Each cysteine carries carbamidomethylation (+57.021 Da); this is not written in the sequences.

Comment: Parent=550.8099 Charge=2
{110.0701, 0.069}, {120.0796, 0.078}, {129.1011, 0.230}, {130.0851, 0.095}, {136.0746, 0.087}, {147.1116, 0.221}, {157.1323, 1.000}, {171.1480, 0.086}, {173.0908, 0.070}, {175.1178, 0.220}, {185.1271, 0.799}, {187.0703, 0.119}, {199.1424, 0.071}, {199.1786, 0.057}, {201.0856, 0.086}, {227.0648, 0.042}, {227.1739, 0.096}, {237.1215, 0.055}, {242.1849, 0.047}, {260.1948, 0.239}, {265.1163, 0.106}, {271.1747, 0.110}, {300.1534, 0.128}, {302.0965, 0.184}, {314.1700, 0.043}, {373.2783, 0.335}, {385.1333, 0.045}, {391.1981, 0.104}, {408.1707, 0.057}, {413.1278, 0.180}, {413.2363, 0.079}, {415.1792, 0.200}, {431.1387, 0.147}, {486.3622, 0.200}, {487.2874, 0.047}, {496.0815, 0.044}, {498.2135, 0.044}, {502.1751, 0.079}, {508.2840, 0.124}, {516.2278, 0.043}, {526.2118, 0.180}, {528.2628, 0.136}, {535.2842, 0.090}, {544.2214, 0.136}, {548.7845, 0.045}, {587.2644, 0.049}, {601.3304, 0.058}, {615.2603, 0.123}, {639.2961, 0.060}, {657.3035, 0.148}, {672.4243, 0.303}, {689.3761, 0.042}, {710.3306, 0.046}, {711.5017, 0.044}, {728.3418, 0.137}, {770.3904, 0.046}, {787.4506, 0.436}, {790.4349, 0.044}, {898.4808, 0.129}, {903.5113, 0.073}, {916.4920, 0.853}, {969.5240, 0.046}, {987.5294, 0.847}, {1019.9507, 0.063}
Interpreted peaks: y(1) at 147.1116 | y(2) at 260.1948 | y(3) at 373.2783 | y(4) at 486.3622 | y(6) at 672.4243 | y(7) at 787.4506 | y(8) at 916.4920 | y(9) at 987.5294 | b(2) at 185.1271 | b(3) at 314.1700 | b(6) at 615.2603 | b(7) at 728.3418 | y(1)-H2O at 129.1011 | y(1)-NH3 at 130.0851 | y(2)-H2O at 242.1849 | y(8)-H2O at 898.4808 | y(9)-H2O at 969.5240 | b(7)-H2O at 710.3306 | a(2) at 157.1323 | a(6) at 587.2644 | internal-AE-CO at 173.0908 | internal-GE at 187.0703 | internal-IL-CO at 199.1786 | internal-AE at 201.0856 | internal-IL at 227.1739 | internal-GEI at 300.1534 | internal-EDG at 302.0965 | internal-GEIL at 413.2363 | internal-DGEI at 415.1792 | internal-EDGE at 431.1387
Call: IAEDGEILLK
Certainty: 99%
Modified residues: none
Elemental formula: C49H85N11O17
Precursor error: -6.6 ppm
Intensity explained: 72%
Taxon: Flavobacterium johnsoniae

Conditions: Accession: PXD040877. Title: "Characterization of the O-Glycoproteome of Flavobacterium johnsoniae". Sample organism: Flavobacterium johnsoniae UW101. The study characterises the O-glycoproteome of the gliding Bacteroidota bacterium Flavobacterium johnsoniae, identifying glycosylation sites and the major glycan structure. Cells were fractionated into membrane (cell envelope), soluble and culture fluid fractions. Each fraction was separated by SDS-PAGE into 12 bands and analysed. Conditions of this sample: strain: UW101; material: soluble fraction; extract: SDS-PAGE gel bands, trypsin digest. Protease: trypsin. Note that the instrument was Orbitrap Fusion Lumos.